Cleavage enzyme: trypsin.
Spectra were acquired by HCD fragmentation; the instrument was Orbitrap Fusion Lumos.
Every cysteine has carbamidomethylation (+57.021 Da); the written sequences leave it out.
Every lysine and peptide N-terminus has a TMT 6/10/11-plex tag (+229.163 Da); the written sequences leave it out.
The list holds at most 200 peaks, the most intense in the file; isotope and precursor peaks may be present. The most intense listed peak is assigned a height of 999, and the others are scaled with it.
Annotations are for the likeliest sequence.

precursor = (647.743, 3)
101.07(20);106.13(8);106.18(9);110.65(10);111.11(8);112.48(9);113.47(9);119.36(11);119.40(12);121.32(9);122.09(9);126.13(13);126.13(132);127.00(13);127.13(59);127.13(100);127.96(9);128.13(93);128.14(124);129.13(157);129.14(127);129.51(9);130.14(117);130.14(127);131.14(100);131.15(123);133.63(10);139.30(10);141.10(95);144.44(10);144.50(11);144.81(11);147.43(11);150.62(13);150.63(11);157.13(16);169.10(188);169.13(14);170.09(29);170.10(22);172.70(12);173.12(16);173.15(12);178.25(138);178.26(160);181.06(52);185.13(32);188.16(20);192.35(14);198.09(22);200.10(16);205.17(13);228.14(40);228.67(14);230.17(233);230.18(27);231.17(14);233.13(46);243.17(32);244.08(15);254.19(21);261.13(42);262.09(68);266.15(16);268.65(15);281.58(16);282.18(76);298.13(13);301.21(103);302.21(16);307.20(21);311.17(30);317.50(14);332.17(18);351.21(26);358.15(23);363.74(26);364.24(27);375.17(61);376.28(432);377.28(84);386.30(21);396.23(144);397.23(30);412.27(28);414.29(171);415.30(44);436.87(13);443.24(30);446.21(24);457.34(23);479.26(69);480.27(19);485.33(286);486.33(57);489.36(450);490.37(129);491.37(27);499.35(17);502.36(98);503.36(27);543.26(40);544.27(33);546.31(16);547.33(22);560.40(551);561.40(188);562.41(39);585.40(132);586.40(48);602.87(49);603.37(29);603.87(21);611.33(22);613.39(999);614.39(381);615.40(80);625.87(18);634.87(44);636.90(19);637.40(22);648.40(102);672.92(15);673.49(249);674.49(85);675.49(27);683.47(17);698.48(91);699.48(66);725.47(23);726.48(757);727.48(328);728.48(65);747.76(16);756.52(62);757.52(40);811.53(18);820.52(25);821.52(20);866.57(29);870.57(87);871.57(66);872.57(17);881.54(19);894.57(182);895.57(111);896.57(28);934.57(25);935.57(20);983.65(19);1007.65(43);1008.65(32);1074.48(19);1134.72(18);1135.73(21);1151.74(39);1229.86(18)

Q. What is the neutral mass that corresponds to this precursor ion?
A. Take the m/z, subtract 1.00728, multiply what remains by 3, and you get 1940.207 Da.

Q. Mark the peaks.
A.
- 376.28: y1 +K
- 489.36: y2 +L
- 560.40: y3 +A
- 673.49: y4 +L
- 820.52: y5 +M(+15.99)
- 934.57: y6 +N
- 301.21: b1 +A
- 414.29: b2 +L
- 485.33: b3 +A
- 613.39: b4 +Q
- 726.48: b5 +I
- 894.57: b7 +PA
- 1007.65: b8 +L
- 756.52: y5-CH4SO
- 870.57: y6-CH4SO
- 983.65: y7-CH4SO
- 1151.74: y9-CH4SO
- 386.30: a2
- 457.34: a3
- 585.40: a4
- 698.48: a5
- 866.57: a7
- 141.10: internal-PA-CO
- 157.13: internal-LA-CO
- 169.10: internal-PA
- 185.13: internal-LA
- 200.10: internal-AQ
- 228.14: internal-LN
- 233.13: internal-M(+15.99)L-CO
- 261.13: internal-M(+15.99)L
- 262.09: internal-NM(+15.99)
- 282.18: internal-IPA
- 332.17: internal-M(+15.99)LA
- 375.17: internal-LNM(+15.99)
- 396.23: internal-PALN
- 446.21: internal-ALNM(+15.99)
- 543.26: internal-PALNM(+15.99)
- 101.07: imm Q
- 230.17: whole tag
- 126.13: reporter
- 126.13: reporter
- 127.13: reporter
- 127.13: reporter
- 128.13: reporter
- 128.14: reporter
- 129.13: reporter
- 129.14: reporter
- 130.14: reporter
- 130.14: reporter
- 131.14: reporter
- 131.15: reporter
- 170.10: internal-PA M+1
- 231.17: whole tag M+1
- 302.21: b1 M+1
- 377.28: y1 M+1
- 397.23: internal-PALN M+1
- 415.30: b2 M+1
- 486.33: b3 M+1
- 490.37: y2 M+1
- 491.37: y2 M+2
- 561.40: y3 M+1
- 562.41: y3 M+2
- 586.40: a4 M+1
- 614.39: b4 M+1
- 615.40: b4 M+2
- 674.49: y4 M+1
- 675.49: y4 M+2
- 699.48: a5 M+1
- 727.48: b5 M+1
- 728.48: b5 M+2
- 757.52: y5-CH4SO M+1
- 821.52: y5 M+1
- 871.57: y6-CH4SO M+1
- 872.57: y6-CH4SO M+2
- 895.57: b7 M+1
- 896.57: b7 M+2
- 935.57: y6 M+1
- 1008.65: b8 M+1

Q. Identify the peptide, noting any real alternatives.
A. ALAQIPALNM(+15.99)LALK [0.99]